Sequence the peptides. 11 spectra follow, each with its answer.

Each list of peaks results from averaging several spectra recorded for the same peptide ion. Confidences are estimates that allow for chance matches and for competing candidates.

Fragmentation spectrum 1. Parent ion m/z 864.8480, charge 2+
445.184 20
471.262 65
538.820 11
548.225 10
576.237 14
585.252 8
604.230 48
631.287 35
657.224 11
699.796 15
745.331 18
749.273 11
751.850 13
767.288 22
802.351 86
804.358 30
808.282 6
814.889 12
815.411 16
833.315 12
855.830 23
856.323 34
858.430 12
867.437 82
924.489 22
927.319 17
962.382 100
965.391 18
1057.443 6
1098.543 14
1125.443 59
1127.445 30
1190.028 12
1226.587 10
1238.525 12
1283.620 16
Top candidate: DC[Carbamidomethyl]GTGLYC[Carbamidomethyl]GNC[Carbamidomethyl]PAAGR (90%)
Marked peaks:
471.262 → y5+
631.287 → y6+
745.331 → y7+
802.351 → y8+
962.382 → y9+
1125.443 → y10+
1238.525 → y11+
604.230 → b6+
767.288 → b7+
927.319 → b8+
749.273 → b7-H2O+
576.237 → a6+
855.830 → parent-H2O++
856.323 → parent-NH3++

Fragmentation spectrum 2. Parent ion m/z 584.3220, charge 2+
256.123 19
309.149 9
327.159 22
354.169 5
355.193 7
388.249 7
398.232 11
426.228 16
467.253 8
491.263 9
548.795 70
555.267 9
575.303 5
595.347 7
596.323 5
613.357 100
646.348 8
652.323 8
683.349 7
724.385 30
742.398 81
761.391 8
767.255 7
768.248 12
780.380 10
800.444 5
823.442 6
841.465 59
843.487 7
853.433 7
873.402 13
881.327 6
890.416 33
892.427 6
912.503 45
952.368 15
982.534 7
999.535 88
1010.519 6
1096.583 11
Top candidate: APSAVEPQQLK (99%)
Marked peaks:
388.249 → y3+
613.357 → y5+
742.398 → y6+
841.465 → y7+
912.503 → y8+
999.535 → y9+
1096.583 → y10+
548.795 → y10++
256.123 → b3+
327.159 → b4+
426.228 → b5+
555.267 → b6+
652.323 → b7+
780.380 → b8+
596.323 → y5-NH3+
724.385 → y6-H2O+
823.442 → y7-H2O+
491.263 → y9-H2O++
309.149 → b4-H2O+
890.416 → b9-H2O+
398.232 → a5+
575.303 → parent-H2O++
354.169 → PQQ internal
355.193 → PSAV internal
467.253 → PQQL internal

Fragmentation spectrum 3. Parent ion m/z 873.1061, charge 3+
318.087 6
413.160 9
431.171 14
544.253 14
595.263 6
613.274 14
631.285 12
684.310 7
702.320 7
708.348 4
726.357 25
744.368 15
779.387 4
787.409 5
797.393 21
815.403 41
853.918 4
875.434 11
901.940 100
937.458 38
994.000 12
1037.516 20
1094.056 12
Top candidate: DDSILSLAPPGQTNQHAPLVDC[Carbamidomethyl]IR (90%)
Marked peaks:
901.940 → y16++
937.458 → y17++
994.000 → y18++
1037.516 → y19++
1094.056 → y20++
318.087 → b3+
431.171 → b4+
544.253 → b5+
631.285 → b6+
744.368 → b7+
815.403 → b8+
413.160 → b4-H2O+
613.274 → b6-H2O+
726.357 → b7-H2O+
797.393 → b8-H2O+
787.409 → a8+

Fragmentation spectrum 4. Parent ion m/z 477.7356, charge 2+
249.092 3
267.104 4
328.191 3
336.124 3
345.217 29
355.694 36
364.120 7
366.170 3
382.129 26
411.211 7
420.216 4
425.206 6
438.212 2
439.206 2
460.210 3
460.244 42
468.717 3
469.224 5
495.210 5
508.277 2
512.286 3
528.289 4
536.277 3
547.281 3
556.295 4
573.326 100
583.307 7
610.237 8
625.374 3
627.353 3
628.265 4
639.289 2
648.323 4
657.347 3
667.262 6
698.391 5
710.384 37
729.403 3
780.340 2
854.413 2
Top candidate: DEHLDGIR (99%)
Marked peaks:
345.217 → y3+
460.244 → y4+
573.326 → y5+
710.384 → y6+
355.694 → y6++
420.216 → y7++
382.129 → b3+
495.210 → b4+
610.237 → b5+
667.262 → b6+
780.340 → b7+
328.191 → y3-NH3+
556.295 → y5-NH3+
411.211 → y7-H2O++
364.120 → b3-H2O+
468.717 → parent-H2O++
249.092 → EH-H2O internal
267.104 → EH internal
366.170 → HLD internal

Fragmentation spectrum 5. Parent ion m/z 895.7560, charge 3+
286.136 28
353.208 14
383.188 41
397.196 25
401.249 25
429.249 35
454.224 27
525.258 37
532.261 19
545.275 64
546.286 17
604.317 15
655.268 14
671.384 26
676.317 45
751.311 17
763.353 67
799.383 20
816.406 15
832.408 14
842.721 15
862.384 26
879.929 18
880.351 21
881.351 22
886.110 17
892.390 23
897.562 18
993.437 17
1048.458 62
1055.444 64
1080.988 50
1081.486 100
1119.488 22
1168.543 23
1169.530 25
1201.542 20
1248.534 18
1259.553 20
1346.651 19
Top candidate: [Acetyl]-ATAPAAPPPASADDEIIYESMPC[Carbamidomethyl]IR (90%)
Marked peaks:
545.275 → y4+
676.317 → y5+
763.353 → y6+
892.390 → y7+
1055.444 → y8+
1168.543 → y9+
1080.988 → y19++
286.136 → b3+
383.188 → b4+
454.224 → b5+
525.258 → b6+
816.406 → b9+
546.286 → y4+ 13C
1081.486 → y19++ 13C
1169.530 → y9+ 13C

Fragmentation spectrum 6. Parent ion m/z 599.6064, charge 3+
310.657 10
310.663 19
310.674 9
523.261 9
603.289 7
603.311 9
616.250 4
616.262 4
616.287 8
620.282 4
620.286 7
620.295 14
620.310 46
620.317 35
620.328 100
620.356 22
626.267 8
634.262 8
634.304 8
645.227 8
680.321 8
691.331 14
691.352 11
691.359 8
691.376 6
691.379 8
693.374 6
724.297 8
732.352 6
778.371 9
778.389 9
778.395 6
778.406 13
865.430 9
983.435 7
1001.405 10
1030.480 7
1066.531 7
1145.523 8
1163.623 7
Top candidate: ATGTESSPSNSSAPFNRS (90%)
Marked peaks:
523.261 → y4+
620.317 → y5+
310.663 → y5++
691.352 → y6+
778.389 → y7+
865.430 → y8+
1066.531 → y10+
634.262 → b7+
603.289 → y5-NH3+
1145.523 → y11-H2O+
616.262 → b7-H2O+
1001.405 → b11-H2O+

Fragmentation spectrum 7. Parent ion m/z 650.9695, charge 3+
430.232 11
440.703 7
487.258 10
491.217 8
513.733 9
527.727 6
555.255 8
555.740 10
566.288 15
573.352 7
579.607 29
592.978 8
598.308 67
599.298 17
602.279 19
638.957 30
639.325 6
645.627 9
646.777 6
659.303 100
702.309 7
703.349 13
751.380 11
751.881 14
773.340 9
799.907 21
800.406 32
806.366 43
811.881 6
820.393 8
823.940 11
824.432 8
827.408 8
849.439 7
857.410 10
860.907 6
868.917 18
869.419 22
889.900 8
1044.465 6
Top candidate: ATTTNHFPSSTFGN[Deamidated]GSPAR (90%)
Marked peaks:
430.232 → y4+
487.258 → y5+
602.279 → y6+
659.303 → y7+
806.366 → y8+
889.900 → y17++
773.340 → b7+
1044.465 → b10+
646.777 → b12++
513.733 → b10-H2O++

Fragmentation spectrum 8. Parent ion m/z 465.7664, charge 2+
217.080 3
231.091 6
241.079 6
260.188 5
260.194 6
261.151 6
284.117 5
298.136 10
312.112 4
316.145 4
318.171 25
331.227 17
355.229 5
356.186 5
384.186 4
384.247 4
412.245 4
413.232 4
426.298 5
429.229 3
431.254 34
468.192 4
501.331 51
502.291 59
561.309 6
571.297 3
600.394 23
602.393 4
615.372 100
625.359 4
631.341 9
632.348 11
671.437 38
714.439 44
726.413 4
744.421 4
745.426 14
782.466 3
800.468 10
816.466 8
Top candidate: DTVLALGGGK (99%)
Marked peaks:
261.151 → y3+
318.171 → y4+
431.254 → y5+
502.291 → y6+
615.372 → y7+
714.439 → y8+
217.080 → b2+
316.145 → b3+
429.229 → b4+
298.136 → b3-H2O+
355.229 → LALG internal

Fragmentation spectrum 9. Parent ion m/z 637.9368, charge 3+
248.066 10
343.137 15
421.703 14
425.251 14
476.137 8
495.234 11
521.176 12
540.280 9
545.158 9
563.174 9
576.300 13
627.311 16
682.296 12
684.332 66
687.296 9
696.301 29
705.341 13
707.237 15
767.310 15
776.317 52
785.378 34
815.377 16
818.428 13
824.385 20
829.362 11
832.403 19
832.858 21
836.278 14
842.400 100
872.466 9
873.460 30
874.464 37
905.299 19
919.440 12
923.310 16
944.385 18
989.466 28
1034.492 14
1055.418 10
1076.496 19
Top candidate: C[Carbamidomethyl]SIC[Carbamidomethyl]GEESFGTGSDHIR (99%)
Marked peaks:
425.251 → y3+
540.280 → y4+
627.311 → y5+
684.332 → y6+
785.378 → y7+
842.400 → y8+
421.703 → y8++
989.466 → y9+
495.234 → y9++
1076.496 → y10+
696.301 → y13++
776.317 → y14++
832.858 → y15++
248.066 → b2+
521.176 → b4+
707.237 → b6+
836.278 → b7+
923.310 → b8+
824.385 → y8-H2O+
687.296 → y13-H2O++
767.310 → y14-H2O++
343.137 → b3-H2O+
905.299 → b8-H2O+
476.137 → C[Carbamidomethyl]GEE internal

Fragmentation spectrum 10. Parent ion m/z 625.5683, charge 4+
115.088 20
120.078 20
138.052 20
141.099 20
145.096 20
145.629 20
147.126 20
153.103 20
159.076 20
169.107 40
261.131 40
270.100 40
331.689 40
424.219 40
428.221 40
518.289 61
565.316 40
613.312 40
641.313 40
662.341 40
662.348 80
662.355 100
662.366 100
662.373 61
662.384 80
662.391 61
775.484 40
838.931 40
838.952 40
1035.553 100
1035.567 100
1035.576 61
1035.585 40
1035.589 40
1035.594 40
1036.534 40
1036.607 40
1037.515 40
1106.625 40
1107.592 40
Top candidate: ASTPAPPTTPGDASAAAPYIPDFKR (90%)
Marked peaks:
565.316 → y4+
662.366 → y5+
331.689 → y5++
1035.567 → y8+
518.289 → y8++
1106.625 → y9+
1036.534 → y20++
159.076 → b2+
428.221 → b5+
120.078 → immonium F

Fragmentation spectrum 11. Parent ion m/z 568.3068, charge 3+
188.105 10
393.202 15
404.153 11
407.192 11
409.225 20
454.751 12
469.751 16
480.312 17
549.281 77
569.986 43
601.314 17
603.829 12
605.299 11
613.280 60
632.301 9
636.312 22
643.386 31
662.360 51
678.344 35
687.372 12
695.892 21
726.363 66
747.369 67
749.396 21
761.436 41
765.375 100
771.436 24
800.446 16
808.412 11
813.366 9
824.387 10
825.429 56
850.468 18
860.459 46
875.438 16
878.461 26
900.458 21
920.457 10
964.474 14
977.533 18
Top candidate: AAHLGVESIVIGM[Oxidation]PHR (90%)
Marked peaks:
409.225 → y3+
613.280 → y5+
726.363 → y6+
825.429 → y7+
469.751 → y8++
678.344 → b7+
765.375 → b8+
878.461 → b9+
977.533 → b10+
549.281 → y5-CH4SO+
662.360 → y6-CH4SO+
761.436 → y7-CH4SO+
808.412 → y7-NH3+
188.105 → b4-H2O++
747.369 → b8-H2O+
860.459 → b9-H2O+
850.468 → a9+

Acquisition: Organism of origin: Zea mays. Fragmentation: CID.